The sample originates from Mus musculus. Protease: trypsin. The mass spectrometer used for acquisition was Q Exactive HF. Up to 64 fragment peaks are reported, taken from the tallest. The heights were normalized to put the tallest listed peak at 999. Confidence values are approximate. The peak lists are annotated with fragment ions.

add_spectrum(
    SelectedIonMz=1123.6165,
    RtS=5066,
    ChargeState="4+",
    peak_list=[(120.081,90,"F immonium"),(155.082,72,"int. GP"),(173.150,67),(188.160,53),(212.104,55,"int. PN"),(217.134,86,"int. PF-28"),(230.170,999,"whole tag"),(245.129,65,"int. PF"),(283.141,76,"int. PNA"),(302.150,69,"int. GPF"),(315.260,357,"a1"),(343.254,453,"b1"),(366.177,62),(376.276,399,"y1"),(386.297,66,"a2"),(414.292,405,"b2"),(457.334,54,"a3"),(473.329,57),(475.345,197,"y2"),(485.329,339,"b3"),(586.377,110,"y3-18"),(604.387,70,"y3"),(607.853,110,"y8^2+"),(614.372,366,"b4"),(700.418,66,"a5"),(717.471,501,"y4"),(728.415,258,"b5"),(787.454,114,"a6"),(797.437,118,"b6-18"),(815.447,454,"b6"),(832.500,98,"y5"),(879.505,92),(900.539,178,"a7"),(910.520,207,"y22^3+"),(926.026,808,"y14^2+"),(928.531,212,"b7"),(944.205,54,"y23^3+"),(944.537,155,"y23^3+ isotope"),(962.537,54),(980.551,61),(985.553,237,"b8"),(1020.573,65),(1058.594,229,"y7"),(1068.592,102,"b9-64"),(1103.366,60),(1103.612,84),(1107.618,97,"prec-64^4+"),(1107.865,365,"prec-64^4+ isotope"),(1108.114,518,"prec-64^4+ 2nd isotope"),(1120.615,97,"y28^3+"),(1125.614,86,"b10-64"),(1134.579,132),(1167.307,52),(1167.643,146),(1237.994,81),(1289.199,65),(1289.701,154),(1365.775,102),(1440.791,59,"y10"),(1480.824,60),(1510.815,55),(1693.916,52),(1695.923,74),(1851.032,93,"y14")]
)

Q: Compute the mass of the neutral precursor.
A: The value is 4490.437 Da, the product of (m/z − 1.00728) and 4.

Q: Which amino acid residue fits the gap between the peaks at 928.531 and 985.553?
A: Gap: 57.022 | Match: glycine (G) | Residue mass: 57.021

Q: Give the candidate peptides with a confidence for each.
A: {"[TMT6plex]-IAAENSIGM[Oxidation]GPFVETPNALVIRDPITVPERPEDLEVK[TMT6plex]": 0.99}

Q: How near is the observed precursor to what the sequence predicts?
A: theoretical_mz=1123.6107; error=+5.2 ppm.